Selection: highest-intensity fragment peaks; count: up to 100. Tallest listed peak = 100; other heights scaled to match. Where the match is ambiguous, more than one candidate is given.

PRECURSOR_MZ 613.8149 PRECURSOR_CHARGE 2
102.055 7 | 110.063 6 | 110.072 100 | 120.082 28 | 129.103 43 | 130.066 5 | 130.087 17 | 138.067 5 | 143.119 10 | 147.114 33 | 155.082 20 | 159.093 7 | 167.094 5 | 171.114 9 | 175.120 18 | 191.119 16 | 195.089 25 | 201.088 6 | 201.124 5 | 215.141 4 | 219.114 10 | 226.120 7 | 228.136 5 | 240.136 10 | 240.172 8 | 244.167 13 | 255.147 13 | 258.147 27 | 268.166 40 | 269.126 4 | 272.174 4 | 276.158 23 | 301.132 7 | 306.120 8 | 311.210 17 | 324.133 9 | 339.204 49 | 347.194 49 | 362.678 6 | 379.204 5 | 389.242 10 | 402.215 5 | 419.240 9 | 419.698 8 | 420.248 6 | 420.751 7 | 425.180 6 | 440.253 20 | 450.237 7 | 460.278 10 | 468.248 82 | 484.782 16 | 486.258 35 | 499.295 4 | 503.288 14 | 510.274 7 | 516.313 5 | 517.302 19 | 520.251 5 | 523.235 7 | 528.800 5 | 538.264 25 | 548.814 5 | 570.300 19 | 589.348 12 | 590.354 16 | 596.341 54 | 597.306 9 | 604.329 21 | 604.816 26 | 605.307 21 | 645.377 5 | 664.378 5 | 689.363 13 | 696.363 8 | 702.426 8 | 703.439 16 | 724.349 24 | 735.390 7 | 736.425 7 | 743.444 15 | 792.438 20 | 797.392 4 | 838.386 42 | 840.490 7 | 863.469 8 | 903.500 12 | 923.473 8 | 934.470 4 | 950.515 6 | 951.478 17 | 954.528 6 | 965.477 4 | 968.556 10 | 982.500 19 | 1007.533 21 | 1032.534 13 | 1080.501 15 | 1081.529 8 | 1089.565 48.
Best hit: HGETLWNLEK - firm, 99%
Modified residues: none
Formula: C55H83N15O17
Calculated monoisotopic mass: 1225.6091 Da
Intensity explained: 42%
Cleavages seen: 9 of 9
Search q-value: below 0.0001
Protein match: Histidine phosphatase superfamily (DEACI_1927, A0A8S0VWV4)
Position in protein: 45-54
Protein's organism: Acididesulfobacillus acetoxydans
Observed mass: 1225.615 Da
Order taken from the database: none
Explained peaks: y1+ +K (147.114), y2+ +E (276.158), y3+ +L (389.242), y4+ +N (503.288), y5+ +W (689.363), y7+ +TL (903.500), y8+ +E (1032.534), y9+ +G (1089.565), b2+ +HG (195.089), b3+ +E (324.133), b4+ +T (425.180), b5+ +L (538.264), b6+ +W (724.349), b6++ (362.678), b7+ +N (838.386), b7++ (419.698), b8+ +L (951.478), b9+ +E (1080.501), y1-H2O+ (129.103), y1-NH3+ (130.087), y2-H2O+ (258.147), y4-NH3+ (486.258), b3-H2O+ (306.120), b5-H2O+ (520.251), a2+ (167.094), a5+ (510.274), a8+ (923.473), prec-H2O++ (604.816), prec-NH3++ (605.307), E immonium (102.055), H immonium (110.072), W immonium (159.093)
Likely also present: FAGSAGAQVYVR/2 at m/z 613.32, with y1+ (175.120), b2+ (219.114), y5+ (664.378), y7+ (792.438), y9+ (950.515), y10+ (1007.533)

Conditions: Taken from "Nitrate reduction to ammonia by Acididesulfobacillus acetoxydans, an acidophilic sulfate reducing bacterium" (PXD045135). This one is from Acididesulfobacillus acetoxydans. Recorded for this sample: strain: DSM 29876; material: cells; medium: anoxic basal medium with glycerol and yeast extract; time: mid-exponential phase; treatment: nitrate as electron acceptor (20 mM nitrate). For digestion, trypsin was used. Setup: Orbitrap Exploris 480, HCD.